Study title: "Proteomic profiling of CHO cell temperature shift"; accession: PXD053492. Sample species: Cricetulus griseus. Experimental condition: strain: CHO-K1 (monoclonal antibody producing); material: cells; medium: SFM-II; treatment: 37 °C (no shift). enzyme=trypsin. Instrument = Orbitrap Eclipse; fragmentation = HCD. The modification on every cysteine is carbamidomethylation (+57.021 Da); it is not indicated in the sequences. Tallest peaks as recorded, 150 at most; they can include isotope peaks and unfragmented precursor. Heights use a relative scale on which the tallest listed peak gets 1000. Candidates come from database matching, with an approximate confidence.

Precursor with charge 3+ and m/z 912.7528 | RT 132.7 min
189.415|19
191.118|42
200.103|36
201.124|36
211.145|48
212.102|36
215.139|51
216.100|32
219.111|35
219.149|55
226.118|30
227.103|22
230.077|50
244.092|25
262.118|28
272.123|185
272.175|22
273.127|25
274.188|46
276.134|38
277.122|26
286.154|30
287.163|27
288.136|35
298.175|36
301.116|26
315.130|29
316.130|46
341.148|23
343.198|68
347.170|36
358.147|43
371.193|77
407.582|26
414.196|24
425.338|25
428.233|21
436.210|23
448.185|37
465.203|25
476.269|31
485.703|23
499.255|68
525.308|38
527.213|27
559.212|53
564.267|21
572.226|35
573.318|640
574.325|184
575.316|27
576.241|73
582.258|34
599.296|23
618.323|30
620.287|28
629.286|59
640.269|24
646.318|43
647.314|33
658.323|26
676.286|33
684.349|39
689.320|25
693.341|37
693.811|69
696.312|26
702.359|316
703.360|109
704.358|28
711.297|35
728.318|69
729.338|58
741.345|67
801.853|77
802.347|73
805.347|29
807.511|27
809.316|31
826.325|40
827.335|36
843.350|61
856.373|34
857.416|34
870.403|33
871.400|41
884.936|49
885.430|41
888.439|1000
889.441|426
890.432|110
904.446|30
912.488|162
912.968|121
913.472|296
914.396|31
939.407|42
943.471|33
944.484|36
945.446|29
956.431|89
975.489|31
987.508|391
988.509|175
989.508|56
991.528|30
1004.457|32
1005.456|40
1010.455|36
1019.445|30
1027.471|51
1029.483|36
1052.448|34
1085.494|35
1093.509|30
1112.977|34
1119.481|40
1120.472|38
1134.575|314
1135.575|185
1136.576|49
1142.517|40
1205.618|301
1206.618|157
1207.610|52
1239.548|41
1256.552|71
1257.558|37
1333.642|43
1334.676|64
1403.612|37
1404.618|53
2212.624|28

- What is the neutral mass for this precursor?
  Take the m/z, subtract 1.00728, multiply what remains by 3, and you get 2735.237 Da.

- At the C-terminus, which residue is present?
  Arginine, R.

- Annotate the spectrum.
  274.188 [y2], 476.269 [y4], 573.318 [y5], 287.163 [y5 2+], 702.359 [y6], 888.439 [y7], 987.508 [y8], 1134.575 [y9], 1205.618 [y10], 272.123 [b3], 371.193 [b4], 728.318 [b7], 843.350 [b8], 956.431 [b9], 1027.471 [b10], 1256.552 [b12], 1403.612 [b13], 684.349 [y6-H2O], 436.210 [y7-NH3 2+], 582.258 [b6-NH3], 711.297 [b7-NH3], 826.325 [b8-NH3], 939.407 [b9-NH3], 1010.455 [b10-NH3], 343.198 [a4], 191.118 [internal AF-CO], 200.103 [internal QA], 216.100 [internal NE-CO], 219.111 [internal AF], 227.103 [internal EP], 230.077 [internal DN], 244.092 [internal NE], 262.118 [internal NF], 276.134 [internal FQ], 286.154 [internal VW], 288.136 [internal WE-CO], 301.116 [internal ADN], 316.130 [internal WE], 347.170 [internal FQA], 414.196 [internal IADN], 448.185 [internal ADNF], 273.127 [b3 isotope], 574.325 [y5 isotope], 703.360 [y6 isotope], 704.358 [y6 2nd isotope], 827.335 [b8-NH3 isotope], 889.441 [y7 isotope], 988.509 [y8 isotope], 989.508 [y8 2nd isotope], 1135.575 [y9 isotope], 1136.576 [y9 2nd isotope], 1206.618 [y10 isotope], 1257.558 [b12 isotope], 1404.618 [b13 isotope]

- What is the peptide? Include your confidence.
  GVDVNNEDIADNFQAFVWEPAMVR [highly likely, 90%]

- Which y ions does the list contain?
  y2, y4, y5, y6, y7, y8, y9 and y10.

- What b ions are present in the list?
  b3, b4, b7, b8, b9, b10, b12 and b13.